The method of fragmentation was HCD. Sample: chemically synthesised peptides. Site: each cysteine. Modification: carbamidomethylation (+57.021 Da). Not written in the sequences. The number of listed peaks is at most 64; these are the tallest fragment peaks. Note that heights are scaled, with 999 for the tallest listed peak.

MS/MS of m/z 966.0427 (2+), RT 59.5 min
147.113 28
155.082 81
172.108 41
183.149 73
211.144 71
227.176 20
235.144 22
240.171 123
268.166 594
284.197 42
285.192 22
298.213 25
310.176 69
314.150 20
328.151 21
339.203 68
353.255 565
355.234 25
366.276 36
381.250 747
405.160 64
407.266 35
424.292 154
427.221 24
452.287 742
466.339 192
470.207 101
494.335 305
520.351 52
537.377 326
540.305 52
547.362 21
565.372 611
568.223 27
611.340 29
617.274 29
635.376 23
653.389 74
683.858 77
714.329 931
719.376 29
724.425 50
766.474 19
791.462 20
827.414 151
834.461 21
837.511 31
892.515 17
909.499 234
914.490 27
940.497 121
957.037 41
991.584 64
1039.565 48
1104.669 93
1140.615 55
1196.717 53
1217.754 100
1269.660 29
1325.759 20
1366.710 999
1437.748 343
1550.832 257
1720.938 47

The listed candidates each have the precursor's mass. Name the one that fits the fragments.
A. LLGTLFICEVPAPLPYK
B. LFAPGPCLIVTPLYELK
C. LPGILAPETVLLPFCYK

C, namely LPGILAPETVLLPFCYK. b and y ions matched: 5 for A, 2 for B and 27 for C.

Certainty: very strong
What each peak is: {"147.113": "y1", "310.176": "y2", "470.207": "y3", "617.274": "y4", "714.329": "y5", "827.414": "y6", "940.497": "y7", "1039.565": "y8", "1140.615": "y9", "1269.660": "y10", "1366.710": "y11", "683.858": "y11++", "1437.748": "y12", "719.376": "y12++", "1550.832": "y13", "1720.938": "y15", "909.499": "y16++", "211.144": "b2", "268.166": "b3", "381.250": "b4", "494.335": "b5", "565.372": "b6", "791.462": "b8", "892.515": "b9", "991.584": "b10", "1104.669": "b11", "1217.754": "b12", "547.362": "b6-H2O", "183.149": "a2", "240.171": "a3", "353.255": "a4", "466.339": "a5", "537.377": "a6", "957.037": "p-H2O++", "155.082": "internal-PG", "227.176": "internal-IL", "284.197": "internal-GIL", "298.213": "internal-ILA", "328.151": "internal-PET", "355.234": "internal-GILA", "405.160": "internal-PFC", "427.221": "internal-PETV", "452.287": "internal-PGILA", "540.305": "internal-PETVL", "568.223": "internal-PFCY", "653.389": "internal-PETVLL"}